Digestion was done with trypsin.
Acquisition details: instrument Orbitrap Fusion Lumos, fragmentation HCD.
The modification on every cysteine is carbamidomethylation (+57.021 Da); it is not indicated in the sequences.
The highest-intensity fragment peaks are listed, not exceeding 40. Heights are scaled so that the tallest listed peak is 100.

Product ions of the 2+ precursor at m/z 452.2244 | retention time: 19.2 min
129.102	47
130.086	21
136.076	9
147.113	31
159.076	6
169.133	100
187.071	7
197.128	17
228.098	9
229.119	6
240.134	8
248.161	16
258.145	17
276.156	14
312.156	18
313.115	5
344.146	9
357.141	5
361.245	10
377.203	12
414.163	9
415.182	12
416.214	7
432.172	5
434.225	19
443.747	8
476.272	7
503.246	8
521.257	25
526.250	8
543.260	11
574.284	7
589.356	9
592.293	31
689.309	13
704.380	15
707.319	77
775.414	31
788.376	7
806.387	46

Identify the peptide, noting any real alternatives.
PVDASGTEK
Assignment confidence: 99%
Runners-up: n/a

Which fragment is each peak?
m/z 147.113: y1+ +K
m/z 276.156: y2+ +E
m/z 377.203: y3+ +T
m/z 434.225: y4+ +G
m/z 521.257: y5+ +S
m/z 592.293: y6+ +A
m/z 707.319: y7+ +D
m/z 806.387: y8+ +V
m/z 197.128: b2+ +PV
m/z 312.156: b3+ +D
m/z 129.102: y1-H2O+
m/z 130.086: y1-NH3+
m/z 258.145: y2-H2O+
m/z 416.214: y4-H2O+
m/z 503.246: y5-H2O+
m/z 574.284: y6-H2O+
m/z 689.309: y7-H2O+
m/z 788.376: y8-H2O+
m/z 169.133: a2+
m/z 159.076: int(AS)
m/z 187.071: int(DA)

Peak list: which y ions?
y1, y2, y3, y4, y5, y6, y7 and y8.

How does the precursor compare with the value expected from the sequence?
Theoretical m/z = 452.2245, thus error = -0.3 ppm.